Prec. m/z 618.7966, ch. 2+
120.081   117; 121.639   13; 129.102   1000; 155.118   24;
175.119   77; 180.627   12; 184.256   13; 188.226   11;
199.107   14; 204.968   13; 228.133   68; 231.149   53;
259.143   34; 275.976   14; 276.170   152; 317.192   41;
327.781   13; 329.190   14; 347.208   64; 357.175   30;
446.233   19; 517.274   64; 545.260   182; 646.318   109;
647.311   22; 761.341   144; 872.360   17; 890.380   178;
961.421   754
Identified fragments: y1 at 175.119; y3 at 317.192; y4 at 446.233; y5 at 517.274; y5++ at 259.143; y6 at 646.318; y7 at 761.341; y8 at 890.380; y9 at 961.421; y10++ at 545.260; b2 at 276.170; b3 at 347.208; y8-H2O at 872.360; F immonium at 120.081
Possible identities: {"FKAEDEAEAAR": 0.99}
PTMs: none
Formula: C52H81N15O20
Calculated monoisotopic mass: 1235.5782 Da
Matched intensity: 60%
From protein: Endoplasmic reticulum chaperone BIP (ASPBRDRAFT_54786, A0A1L9UND1)
Location: 523-533
Taxon: Aspergillus brasiliensis
Measured neutral mass: 1235.579 Da
Order not fixed by the main ion series: none

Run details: The sample was taken from Aspergillus brasiliensis CBS 101740. Sample conditions: strain: CBS 101740; material: conidia; treatment: untreated control; dose: 0 J/cm2. The protease here was trypsin. What were the spectra measured on? Q Exactive HF.